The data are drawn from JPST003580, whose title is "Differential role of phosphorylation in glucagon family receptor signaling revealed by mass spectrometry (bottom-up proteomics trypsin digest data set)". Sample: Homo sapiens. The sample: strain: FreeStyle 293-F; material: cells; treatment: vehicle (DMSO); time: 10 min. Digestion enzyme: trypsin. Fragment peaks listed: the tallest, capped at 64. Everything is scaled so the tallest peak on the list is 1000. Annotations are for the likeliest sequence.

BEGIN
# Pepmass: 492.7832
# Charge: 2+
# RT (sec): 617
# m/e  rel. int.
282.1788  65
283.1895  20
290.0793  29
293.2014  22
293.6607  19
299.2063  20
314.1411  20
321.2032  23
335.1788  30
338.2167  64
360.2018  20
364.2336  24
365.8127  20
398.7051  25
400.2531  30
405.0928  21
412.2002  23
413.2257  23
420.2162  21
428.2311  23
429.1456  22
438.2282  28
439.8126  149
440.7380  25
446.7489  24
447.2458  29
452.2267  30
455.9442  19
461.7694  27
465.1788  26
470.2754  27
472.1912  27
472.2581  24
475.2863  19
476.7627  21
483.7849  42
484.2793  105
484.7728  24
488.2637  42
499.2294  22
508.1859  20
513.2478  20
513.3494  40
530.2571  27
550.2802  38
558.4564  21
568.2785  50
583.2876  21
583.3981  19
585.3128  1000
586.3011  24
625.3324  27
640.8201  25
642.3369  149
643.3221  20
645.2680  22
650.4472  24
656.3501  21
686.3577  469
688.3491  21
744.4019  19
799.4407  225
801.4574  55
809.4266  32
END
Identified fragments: 282.1788 = b2-17; 299.2063 = b2; 360.2018 = y3; 400.2531 = b3; 483.7849 = precursor-18^2; 484.2793 = precursor-17^2; 488.2637 = y4; 568.2785 = y5-17; 585.3128 = y5; 686.3577 = y6; 799.4407 = y7
Sequence: (cam)-KLTPQGQR, probability 85%; else something unlisted, probability 15%
Modified residues: carbamidomethylation on the N-terminus
Formula: C41H73N15O13
Backbone bonds with an ion: 5 of 7
Protein match: Small ribosomal subunit protein eS19 (RPS19, P39019)
Organism: Homo sapiens
Observed mass: 983.552 Da
Order not fixed by the main ion series: G6-R8